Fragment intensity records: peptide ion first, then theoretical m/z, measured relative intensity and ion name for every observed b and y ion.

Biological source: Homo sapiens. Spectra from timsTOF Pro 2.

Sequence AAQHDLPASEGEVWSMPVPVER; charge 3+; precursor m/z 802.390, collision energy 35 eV
- 402.704 (28) [b8++]
- 414.226 (28) [y7++]
- 446.220 (15) [b9++]
- 500.283 (100) [y4]
- 510.741 (20) [b10++]
- 523.226 (11) [b5]
- 539.252 (18) [b11++]
- 550.781 (3) [y9++]
- 599.351 (22) [y5]
- 603.773 (45) [b12++]
- 636.310 (34) [b6]
- 653.307 (30) [b13++]
- 664.837 (14) [y11++]
- 696.404 (58) [y6]
- 733.363 (22) [b7]
- 746.347 (14) [b14++]
- 757.869 (13) [y13++]
- 789.863 (51) [b15++]
- 804.400 (9) [b8]
- 827.444 (48) [y7]
- 855.383 (24) [b16++]
- 891.432 (14) [b9]
- 914.476 (15) [y8]
- 1020.474 (14) [b10]
- 1077.496 (10) [b11]
- 1100.556 (22) [y9]
- 1199.624 (10) [y10]
- 1206.539 (25) [b12]
- 1305.607 (42) [b13]
- 1491.686 (7) [b14]
- 1578.718 (6) [b15]

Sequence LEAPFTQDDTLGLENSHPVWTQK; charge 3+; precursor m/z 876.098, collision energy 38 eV
- 243.134 (89) [b2]
- 275.171 (81) [y2]
- 314.171 (59) [b3]
- 376.219 (55) [y3]
- 548.780 (69) [y9++]
- 659.340 (41) [b6]
- 698.354 (50) [y12++]
- 758.420 (44) [y6]
- 787.398 (51) [b7]
- 805.420 (8) [y14++]
- 862.934 (60) [y15++]
- 902.425 (10) [b8]
- 920.447 (100) [y16++]
- 982.510 (54) [y8]
- 984.477 (94) [y17++]
- 1017.452 (12) [b9]
- 1035.000 (50) [y18++]
- 1096.553 (63) [y9]
- 1108.535 (43) [y19++]
- 1157.061 (60) [y20++]
- 1192.579 (33) [y21++]
- 1225.596 (72) [y10]
- 1288.606 (17) [b12]

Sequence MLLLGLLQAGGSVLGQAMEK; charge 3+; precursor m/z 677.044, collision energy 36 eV
- 245.132 (53) [b2]
- 358.216 (50) [b3]
- 407.196 (45) [y3]
- 478.233 (36) [y4]
- 528.321 (37) [b5]
- 606.292 (48) [y5]
- 641.405 (37) [b6]
- 663.313 (100) [y6]
- 754.490 (50) [b7]
- 776.397 (48) [y7]
- 875.466 (51) [y8]
- 882.548 (27) [b8]
- 962.498 (42) [y9]
- 1067.628 (54) [b11]
- 1076.541 (48) [y11]
- 1147.578 (41) [y12]
- 1388.720 (29) [y14]

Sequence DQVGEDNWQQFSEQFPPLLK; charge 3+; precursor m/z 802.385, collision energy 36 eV
- 244.093 (39) [b2]
- 343.161 (12) [b3]
- 470.334 (32) [y4]
- 529.225 (35) [b5]
- 567.386 (100) [y5]
- 644.252 (31) [b6]
- 667.361 (45) [y11++]
- 714.455 (29) [y6]
- 758.295 (43) [b7]
- 824.430 (51) [y13++]
- 842.513 (33) [y7]
- 944.374 (22) [b8]
- 971.556 (15) [y8]
- 1031.997 (28) [y17++]
- 1058.588 (32) [y9]
- 1072.433 (22) [b9]
- 1200.492 (12) [b10]
- 1205.656 (24) [y10]
- 1691.693 (17) [b14]